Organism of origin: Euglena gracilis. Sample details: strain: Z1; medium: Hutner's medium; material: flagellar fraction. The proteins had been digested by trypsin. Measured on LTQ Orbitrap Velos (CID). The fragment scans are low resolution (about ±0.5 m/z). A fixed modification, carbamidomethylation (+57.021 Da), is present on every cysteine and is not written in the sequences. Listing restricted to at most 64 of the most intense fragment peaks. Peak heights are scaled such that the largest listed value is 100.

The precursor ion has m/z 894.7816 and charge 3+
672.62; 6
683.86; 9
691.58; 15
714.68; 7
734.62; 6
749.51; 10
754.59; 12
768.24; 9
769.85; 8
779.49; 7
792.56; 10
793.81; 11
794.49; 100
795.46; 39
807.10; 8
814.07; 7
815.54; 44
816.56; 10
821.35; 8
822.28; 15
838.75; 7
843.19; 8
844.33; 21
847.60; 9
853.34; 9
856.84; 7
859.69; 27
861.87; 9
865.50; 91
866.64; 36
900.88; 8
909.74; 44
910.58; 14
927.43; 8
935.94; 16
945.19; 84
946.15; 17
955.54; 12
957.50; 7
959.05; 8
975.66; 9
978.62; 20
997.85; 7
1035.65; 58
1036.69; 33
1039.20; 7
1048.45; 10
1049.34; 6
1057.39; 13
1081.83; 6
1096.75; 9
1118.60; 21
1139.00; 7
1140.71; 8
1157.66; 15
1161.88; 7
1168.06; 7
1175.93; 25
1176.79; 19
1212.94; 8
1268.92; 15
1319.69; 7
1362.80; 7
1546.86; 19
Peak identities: y7 794.49, y8 +A 865.50, y9 +L 978.62, y10 +G 1035.65, y15^2 754.59, y21^2 1057.39, b10 975.66, b19^2 909.74, b20^2 +A 945.19, b26^2 1268.92, y8-18 847.60, y23-18^2 1140.71, b10-18 957.50, b12-18 1157.66, b13-18^2 672.62, b17-18^2 815.54, y7+i 795.46, y8+i 866.64, y10+i 1036.69
Sequence: TVIANATGCSSIWGGTAGLAPYTTNAK
ID confidence: 0.90
Close rivals: none
Monoisotopic mass: 2681.3119 Da
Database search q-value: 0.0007
Source protein: Pyruvate dehydrogenase [NADP(+)], mitochondrial (PNO, Q94IN5)
Location: 896-922
Residues whose order the peaks leave open: T1-A6, T7-S10, S11-I12, W13-A17, P21-A26